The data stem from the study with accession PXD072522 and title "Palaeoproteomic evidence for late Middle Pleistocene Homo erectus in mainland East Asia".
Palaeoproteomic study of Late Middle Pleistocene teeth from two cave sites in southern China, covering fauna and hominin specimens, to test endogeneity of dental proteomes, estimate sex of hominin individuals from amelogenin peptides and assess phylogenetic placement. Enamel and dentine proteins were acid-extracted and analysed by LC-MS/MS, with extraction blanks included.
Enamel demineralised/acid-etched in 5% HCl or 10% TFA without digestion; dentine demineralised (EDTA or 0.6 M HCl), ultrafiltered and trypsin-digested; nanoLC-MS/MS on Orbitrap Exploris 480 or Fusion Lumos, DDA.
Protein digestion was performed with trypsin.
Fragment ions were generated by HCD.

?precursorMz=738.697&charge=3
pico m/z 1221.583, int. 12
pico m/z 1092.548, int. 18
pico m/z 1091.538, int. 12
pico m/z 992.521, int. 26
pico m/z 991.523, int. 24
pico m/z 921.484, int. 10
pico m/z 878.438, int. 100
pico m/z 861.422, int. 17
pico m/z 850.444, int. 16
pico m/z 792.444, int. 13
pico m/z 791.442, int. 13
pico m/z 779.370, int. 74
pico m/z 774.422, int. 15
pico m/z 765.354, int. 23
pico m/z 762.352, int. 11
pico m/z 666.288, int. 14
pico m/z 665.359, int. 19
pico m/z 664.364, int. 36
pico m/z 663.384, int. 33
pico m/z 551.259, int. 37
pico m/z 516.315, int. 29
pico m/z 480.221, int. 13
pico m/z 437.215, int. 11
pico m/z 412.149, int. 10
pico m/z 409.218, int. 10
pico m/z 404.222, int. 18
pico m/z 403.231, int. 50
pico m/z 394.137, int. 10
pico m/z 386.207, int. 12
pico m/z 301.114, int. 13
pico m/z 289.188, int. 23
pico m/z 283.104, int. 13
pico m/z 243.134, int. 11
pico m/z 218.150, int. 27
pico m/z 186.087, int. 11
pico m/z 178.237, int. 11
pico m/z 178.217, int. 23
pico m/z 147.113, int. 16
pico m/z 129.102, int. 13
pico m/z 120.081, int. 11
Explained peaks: y1 = 147.113, y2 = 218.150, y6 = 665.359, b4 = 437.215, b5 = 551.259, b7 = 779.370, b8 = 878.438, b9 = 991.523, y1-H2O = 129.102, a4 = 409.218, a8 = 850.444, internal-LE = 243.134, internal-EGN-H2O = 283.104, internal-EGN = 301.114, internal-HNIN[Deamidated] = 480.221, imm(F) = 120.081, b9 isotope = 992.521
Candidate peptides:
  LGEHNIN[Deamidated]VLEGNEQ[Deamidated]FVNSAK [45%]
  LGEHNIN[Deamidated]VLEGN[Deamidated]EQFVNSAK [40%]
The site of the modification is ambiguous.
Protein match: Anionic trypsin-2 (A0A7N5JCN5) | Protein positions: 73-92 | Measured neutral mass: 2213.069 Da